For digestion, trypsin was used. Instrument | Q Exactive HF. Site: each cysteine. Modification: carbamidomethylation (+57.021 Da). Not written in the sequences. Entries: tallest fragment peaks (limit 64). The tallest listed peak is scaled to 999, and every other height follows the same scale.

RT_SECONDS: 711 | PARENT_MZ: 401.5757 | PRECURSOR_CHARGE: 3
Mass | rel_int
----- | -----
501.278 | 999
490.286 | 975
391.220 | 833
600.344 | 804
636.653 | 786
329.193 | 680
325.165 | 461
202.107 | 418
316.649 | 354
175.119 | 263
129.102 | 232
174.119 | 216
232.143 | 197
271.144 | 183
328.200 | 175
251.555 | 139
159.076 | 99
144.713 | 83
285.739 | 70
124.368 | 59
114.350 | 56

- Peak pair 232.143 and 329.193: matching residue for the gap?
  Gap of 97.050 observed, consistent with residue mass 97.053 for proline (P).

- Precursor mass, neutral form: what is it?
  Take the m/z, subtract 1.00728, multiply what remains by 3, and you get 1201.705 Da.

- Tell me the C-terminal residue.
  R, arginine.

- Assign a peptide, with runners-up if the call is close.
  RPHVLVATPGR
Conf.: confident, 99%

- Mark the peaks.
  y1: 175.119
y2: 232.143
y3: 329.193
y5: 501.278
y6: 600.344
b3: 391.220
b4: 490.286

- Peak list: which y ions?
  y1, y2, y3, y5 and y6.

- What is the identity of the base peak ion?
  m/z 501.278, ion y5, the last 5 residues (ATPGR), charge 1+.